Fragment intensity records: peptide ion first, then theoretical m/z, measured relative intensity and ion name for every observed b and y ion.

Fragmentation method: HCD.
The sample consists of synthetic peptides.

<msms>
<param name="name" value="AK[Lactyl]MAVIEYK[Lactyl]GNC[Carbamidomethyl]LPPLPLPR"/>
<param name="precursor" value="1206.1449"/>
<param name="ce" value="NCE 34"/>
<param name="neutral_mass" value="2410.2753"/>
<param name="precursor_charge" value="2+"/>
<x>789.4981 175.1190 272.1605 403.2010 482.3085 474.2381 573.3065</x>
<height>1.00 0.94 0.60 0.60 0.48 0.33 0.30</height>
<ion>"y7" "y1" "b2" "b3" "y4" "b4" "b5"</ion>
</msms>

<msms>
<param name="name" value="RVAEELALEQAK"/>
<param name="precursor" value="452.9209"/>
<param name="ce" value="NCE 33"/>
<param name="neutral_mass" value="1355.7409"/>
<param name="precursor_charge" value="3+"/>
<x>585.2991 588.3351 659.3723 456.2565 698.3832 475.2511 147.1128 769.4203 218.1499 327.2139 346.2085 772.4564 294.6712 256.1768 330.1898 882.5043 293.1532 385.2138</x>
<height>1.00 0.37 0.34 0.31 0.28 0.26 0.18 0.13 0.11 0.09 0.09 0.04 0.03 0.02 0.02 0.01 0.01 0.01</height>
<ion>"b5" "y5" "y6" "b4" "b6" "y4" "y1" "b7" "y2" "b3" "y3" "y7" "y5 2+" "b2" "y6 2+" "b8" "b5 2+" "b7 2+"</ion>
</msms>

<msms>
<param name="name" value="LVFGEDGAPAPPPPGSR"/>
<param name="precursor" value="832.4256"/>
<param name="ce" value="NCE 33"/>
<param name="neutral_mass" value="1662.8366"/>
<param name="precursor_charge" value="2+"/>
<x>875.4734 707.3835 1003.5320 610.3307 1118.5588 175.1190 513.2780 1304.6229 946.5105 213.1598 1451.6914 416.2252 789.3777 1247.6014</x>
<height>1.00 0.47 0.13 0.12 0.10 0.09 0.09 0.08 0.07 0.07 0.06 0.03 0.03 0.03</height>
<ion>"y9" "y7" "y11" "y6" "y12" "y1" "y5" "y14" "y10" "b2" "y15" "y4" "b8" "y13"</ion>
</msms>

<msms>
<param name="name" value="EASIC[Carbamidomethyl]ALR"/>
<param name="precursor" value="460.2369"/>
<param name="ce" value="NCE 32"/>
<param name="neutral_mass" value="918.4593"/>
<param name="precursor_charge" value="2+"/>
<x>519.2708 175.1190 719.3868 359.2401 288.2030 632.3549 201.0870 360.1971 288.1190 790.4240 260.1390 316.6811</x>
<height>1.00 0.43 0.39 0.23 0.21 0.11 0.11 0.08 0.03 0.03 0.02 0.02</height>
<ion>"y4" "y1" "y6" "y3" "y2" "y5" "b2" "y6 2+" "b3" "y7" "y4 2+" "y5 2+"</ion>
</msms>